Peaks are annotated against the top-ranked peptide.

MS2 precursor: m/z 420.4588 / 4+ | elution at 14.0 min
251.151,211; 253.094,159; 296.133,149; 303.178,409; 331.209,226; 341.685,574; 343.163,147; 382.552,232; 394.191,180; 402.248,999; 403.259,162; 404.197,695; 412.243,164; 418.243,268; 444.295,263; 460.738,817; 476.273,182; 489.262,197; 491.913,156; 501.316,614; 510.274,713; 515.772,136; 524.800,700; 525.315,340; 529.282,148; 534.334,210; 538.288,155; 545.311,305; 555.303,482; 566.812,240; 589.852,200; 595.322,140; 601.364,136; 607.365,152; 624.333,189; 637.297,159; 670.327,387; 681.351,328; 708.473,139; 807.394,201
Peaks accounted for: 418.243: y4, 555.303: y5, 670.327: y6, 807.394: y7, 404.197: y7(2+), 460.738: y8(2+), 510.274: y9(2+), 566.812: y10(2+), 624.333: y11(2+), 681.351: y12(2+), 343.163: NDL internal
Proposed peptide: TSENDLVLHDHGVSR (confidence 0.99)
Molecular formula: C69H111N23O26; Mass error: -0.6 ppm; Bond coverage: 9 of 14; Protein's organism: Myxococcus xanthus; Precursor neutral mass: 1677.806 Da; Stretches of unproven order: T1-E3, G12-R15

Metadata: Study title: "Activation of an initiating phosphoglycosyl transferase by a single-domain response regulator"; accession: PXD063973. The sample material stems from Myxococcus xanthus DK 1622. Recorded for this sample: strain: DK1622 background; material: cells. The digesting enzyme was trypsin. Mass spectrometer: Orbitrap Exploris 480. Fragmentation method: HCD.